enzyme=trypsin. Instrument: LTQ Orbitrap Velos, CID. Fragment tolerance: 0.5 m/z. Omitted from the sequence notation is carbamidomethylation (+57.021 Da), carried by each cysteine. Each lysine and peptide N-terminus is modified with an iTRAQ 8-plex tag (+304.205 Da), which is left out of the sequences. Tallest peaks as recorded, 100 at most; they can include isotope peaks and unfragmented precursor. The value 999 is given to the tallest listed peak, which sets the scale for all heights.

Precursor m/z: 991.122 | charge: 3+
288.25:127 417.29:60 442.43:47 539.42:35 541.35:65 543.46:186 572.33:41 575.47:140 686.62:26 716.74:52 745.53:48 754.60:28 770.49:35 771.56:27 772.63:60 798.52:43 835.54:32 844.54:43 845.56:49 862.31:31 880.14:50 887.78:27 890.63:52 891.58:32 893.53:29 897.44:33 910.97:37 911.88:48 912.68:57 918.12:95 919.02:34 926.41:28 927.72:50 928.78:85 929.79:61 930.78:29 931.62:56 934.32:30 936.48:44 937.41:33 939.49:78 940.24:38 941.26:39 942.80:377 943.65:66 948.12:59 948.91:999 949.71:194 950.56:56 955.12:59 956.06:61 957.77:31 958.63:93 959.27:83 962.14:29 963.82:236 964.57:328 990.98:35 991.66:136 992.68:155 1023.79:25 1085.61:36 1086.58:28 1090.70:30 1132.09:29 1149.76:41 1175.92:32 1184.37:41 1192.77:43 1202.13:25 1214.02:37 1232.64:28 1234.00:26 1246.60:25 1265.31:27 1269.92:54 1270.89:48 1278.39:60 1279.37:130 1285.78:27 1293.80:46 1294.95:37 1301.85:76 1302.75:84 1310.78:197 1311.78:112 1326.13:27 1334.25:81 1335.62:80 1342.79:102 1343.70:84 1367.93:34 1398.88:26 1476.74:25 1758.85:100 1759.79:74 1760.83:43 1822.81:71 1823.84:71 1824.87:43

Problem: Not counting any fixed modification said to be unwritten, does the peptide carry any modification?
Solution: Yes, modified as follows: oxidation on M8 and oxidation on M14.

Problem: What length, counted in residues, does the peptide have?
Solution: The peptide is 22 residues long.

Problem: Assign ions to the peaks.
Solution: 288.25 = y2, 417.29 = y3, 745.53 = y6, 575.47 = y9²⁺, 1335.62 = y11, 964.57 = y15²⁺, 541.35 = b2, 844.54 = b5, 1476.74 = b10, 1822.81 = b13, 911.88 = b13²⁺, 1342.79 = b20²⁺, 1246.60 = y10-H2O, 1823.84 = b13 iso1

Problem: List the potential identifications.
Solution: HVSSEEAM(ox)RECADM(ox)TRAQEELR, probability 99%

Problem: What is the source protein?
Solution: Transcription elongation factor A like 5 (Tceal5, M0RDJ7, Rattus norvegicus), residues 167 to 188; number of other genes with the same peptide: 1.